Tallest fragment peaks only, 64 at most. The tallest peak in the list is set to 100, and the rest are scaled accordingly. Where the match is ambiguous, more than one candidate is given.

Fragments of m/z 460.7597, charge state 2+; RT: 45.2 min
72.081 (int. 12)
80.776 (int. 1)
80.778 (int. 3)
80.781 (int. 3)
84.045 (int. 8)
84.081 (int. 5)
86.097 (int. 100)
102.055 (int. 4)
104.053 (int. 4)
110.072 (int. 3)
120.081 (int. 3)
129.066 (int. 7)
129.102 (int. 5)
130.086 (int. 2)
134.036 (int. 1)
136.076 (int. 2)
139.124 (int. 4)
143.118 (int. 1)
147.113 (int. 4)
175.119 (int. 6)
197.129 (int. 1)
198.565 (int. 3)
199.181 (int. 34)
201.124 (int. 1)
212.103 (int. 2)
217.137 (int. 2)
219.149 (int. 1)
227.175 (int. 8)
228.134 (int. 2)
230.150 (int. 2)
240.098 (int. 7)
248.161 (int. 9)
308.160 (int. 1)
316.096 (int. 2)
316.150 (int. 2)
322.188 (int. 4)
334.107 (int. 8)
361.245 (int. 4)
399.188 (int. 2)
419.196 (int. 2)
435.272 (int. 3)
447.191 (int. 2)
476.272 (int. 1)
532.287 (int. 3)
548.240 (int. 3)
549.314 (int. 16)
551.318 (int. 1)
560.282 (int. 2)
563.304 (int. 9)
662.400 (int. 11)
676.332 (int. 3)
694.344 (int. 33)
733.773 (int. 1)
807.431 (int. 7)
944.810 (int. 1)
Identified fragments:
| m/z | ion |
|---|---|
| 84.081 | imm. K-NH3 |
| 86.097 | imm. L/I |
| 104.053 | imm. M |
| 129.102 | y1-H2O |
| 130.086 | y1-NH3 |
| 147.113 | y1 |
| 199.181 | a2 |
| 227.175 | b2 |
| 230.150 | y2-H2O |
| 248.161 | y2 |
| 316.096 | int(MSD-H2O) |
| 316.150 | int(SDL) |
| 334.107 | int(MSD) |
| 361.245 | y3 |
| 447.191 | int(LMSD) |
| 476.272 | y4 |
| 563.304 | y5 |
| 676.332 | y6-H2O |
| 694.344 | y6 |
| 807.431 | y7 |
Suggested sequence: LLMSDLTK
Assignment confidence: 99%
Competing matches: none close
PTMs: none | Molecular formula: C40H73N9O13S | Share of listed intensity explained: 65% | Cleavages seen: 7 of 7 | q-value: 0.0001 | Measured neutral mass: 919.505 Da

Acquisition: Sample from Schistosoma mansoni. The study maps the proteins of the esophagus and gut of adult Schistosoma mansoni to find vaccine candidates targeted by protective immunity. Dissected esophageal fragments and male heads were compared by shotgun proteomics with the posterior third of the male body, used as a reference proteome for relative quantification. Experimental condition: material: esophageal fragment; time: adult, 45 days after mouse infection. Digest: trypsin.